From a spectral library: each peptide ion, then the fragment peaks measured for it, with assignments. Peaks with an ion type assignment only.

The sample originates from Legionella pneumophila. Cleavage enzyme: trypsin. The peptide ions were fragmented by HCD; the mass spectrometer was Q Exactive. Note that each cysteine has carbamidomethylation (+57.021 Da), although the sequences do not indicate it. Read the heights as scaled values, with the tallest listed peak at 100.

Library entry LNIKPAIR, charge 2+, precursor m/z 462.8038
{141.102, 2.0} <int PA-CO>
{169.097, 1.7} <int PA>
{175.119, 12.0} <y1>
{185.129, 1.9} <int AI>
{200.139, 14.2} <a2>
{211.108, 11.5} <b2-NH3>
{228.134, 69.3} <b2>
{242.186, 9.0} <int IK>
{292.698, 3.6} <y5 2+>
{341.218, 4.9} <b3>
{349.239, 2.4} <y6 2+>
{397.748, 6.0} <y7-NH3 2+>
{406.261, 16.0} <y7 2+>
{439.266, 5.8} <y4-NH3>
{454.289, 1.8} <precursor-NH3 2+>
{456.293, 100.0} <y4>
{584.388, 44.5} <y5>
{697.472, 32.0} <y6>
{794.490, 3.4} <y7-NH3>
{811.516, 7.6} <y7>
Match confidence: 99%